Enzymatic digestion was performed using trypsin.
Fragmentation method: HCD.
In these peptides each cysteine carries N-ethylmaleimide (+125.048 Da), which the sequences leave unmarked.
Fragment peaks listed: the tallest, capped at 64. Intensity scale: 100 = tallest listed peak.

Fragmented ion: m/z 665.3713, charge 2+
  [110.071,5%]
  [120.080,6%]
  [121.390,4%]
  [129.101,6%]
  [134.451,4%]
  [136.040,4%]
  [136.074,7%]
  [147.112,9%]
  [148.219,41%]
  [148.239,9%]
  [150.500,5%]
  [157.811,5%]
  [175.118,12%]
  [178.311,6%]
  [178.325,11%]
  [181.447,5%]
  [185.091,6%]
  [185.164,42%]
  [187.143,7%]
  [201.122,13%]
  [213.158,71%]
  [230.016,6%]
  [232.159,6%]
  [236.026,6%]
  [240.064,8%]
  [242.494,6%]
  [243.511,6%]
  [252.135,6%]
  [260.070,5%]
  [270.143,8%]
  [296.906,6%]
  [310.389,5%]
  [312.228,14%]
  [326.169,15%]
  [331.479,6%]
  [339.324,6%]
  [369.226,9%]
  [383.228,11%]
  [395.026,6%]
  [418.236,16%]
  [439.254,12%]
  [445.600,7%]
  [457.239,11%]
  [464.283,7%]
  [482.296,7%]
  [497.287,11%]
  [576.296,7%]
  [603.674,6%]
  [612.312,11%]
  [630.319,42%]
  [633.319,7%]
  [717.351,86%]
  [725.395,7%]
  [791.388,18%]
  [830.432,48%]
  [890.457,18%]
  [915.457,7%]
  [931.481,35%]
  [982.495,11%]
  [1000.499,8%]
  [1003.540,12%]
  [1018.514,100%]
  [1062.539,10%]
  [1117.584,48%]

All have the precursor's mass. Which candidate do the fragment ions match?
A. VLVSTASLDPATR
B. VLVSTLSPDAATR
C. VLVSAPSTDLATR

B

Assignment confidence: very strong, 99%
Fragment matches: y1 175.118, y4 418.236, y6 630.319, y7 717.351, y8 830.432, y9 931.481, y10 1018.514, y11 1117.584, b2 213.158, b3 312.228, y6-H2O 612.312, y9-H2O²⁺ 457.239, y10-H2O 1000.499, b5-H2O 482.296, a2 185.164, internal-SP 185.091, internal-LS 201.122